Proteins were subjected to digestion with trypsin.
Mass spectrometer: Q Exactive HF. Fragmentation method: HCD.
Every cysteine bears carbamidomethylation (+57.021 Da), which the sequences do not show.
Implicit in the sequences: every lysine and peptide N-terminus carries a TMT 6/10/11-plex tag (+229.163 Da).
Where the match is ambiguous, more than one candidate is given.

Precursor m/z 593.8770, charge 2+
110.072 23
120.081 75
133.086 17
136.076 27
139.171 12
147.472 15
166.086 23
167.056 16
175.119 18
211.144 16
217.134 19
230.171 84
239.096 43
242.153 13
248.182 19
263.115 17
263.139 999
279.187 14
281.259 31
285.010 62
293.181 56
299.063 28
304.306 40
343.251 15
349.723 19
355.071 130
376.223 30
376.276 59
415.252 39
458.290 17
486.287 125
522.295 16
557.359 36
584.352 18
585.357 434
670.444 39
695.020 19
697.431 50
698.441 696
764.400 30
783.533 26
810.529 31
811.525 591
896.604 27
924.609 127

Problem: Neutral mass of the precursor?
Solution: Multiplying (m/z − 1.00728) by 2 gives a neutral mass of 1185.739 Da.

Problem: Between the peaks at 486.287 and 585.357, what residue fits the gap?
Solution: They sit 99.070 apart, and that matches valine (V) (residue mass 99.068).

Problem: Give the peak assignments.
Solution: 166.086 = y1 +F | 263.139 = y2 +P | 376.223 = y3 +L | 415.252 = b2 +GQ | 486.287 = b3 +A | 585.357 = b4 +V | 698.441 = b5 +I | 811.525 = b6 +L | 924.609 = b7 +L | 458.290 = a3 | 557.359 = a4 | 670.444 = a5 | 783.533 = a6 | 211.144 = int(LP) | 120.081 = Imm-F | 230.171 = cleaved tag

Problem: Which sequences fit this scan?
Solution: GQAVILLPF (0.99)

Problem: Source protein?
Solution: DNA-dependent protein kinase catalytic subunit (Prkdc, D3ZTN0), residues 1687 to 1695; number of other genes with the same peptide: 1.

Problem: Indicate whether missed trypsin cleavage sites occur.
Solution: Missed cleavages: none.

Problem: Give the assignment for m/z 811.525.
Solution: m/z 811.525 is due to b6, that is, the first 6 residues (GQAVIL), charge 1+.